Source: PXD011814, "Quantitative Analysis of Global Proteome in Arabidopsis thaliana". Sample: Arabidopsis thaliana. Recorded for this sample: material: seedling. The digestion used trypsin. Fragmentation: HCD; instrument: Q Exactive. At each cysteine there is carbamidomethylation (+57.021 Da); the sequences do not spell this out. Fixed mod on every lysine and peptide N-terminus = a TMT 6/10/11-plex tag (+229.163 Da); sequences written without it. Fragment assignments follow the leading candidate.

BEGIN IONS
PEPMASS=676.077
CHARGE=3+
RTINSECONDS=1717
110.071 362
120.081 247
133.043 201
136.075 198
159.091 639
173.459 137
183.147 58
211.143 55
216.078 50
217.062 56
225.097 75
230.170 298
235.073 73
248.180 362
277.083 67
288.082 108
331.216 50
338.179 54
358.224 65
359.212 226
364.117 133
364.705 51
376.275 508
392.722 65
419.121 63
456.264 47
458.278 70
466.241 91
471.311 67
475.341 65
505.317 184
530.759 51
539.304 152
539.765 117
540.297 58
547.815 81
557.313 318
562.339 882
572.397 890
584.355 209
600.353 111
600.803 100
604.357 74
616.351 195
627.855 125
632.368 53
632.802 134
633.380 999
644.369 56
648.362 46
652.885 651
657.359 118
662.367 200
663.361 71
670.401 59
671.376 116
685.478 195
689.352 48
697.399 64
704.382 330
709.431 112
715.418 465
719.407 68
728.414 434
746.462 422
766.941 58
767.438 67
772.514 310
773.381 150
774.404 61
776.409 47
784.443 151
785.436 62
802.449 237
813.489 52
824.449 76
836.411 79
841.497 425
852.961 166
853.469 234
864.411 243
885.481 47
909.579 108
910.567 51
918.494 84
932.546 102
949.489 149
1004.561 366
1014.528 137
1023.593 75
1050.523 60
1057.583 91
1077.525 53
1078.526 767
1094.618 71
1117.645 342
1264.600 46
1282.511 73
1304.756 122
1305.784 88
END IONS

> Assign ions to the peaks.
376.28 = y1 +K, 475.34 = y2 +V, 572.40 = y3 +P, 685.48 = y4 +L, 772.51 = y5 +S, 909.58 = y6 +H, 358.22 = b1 +Q, 471.31 = b2 +I, 600.35 = b3 +E, 728.41 = b4 +Q, 841.50 = b5 +I, 1004.56 = b6 +Y, 1117.65 = b7 +L, 627.86 = b8(2+) +H, 671.38 = b9(2+) +S, 584.36 = y8-H2O(2+), 662.37 = b9-H2O(2+), 719.41 = b10-NH3(2+), 767.44 = b11-H2O(2+), 670.40 = parent-NH3(3+), 338.18 = int(LHS), 110.07 = immonium H, 136.08 = immonium Y, 230.17 = intact tag

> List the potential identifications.
1) QIEQIYLHSLPVK: confident

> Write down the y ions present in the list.
y1, y2, y3, y4, y5 and y6.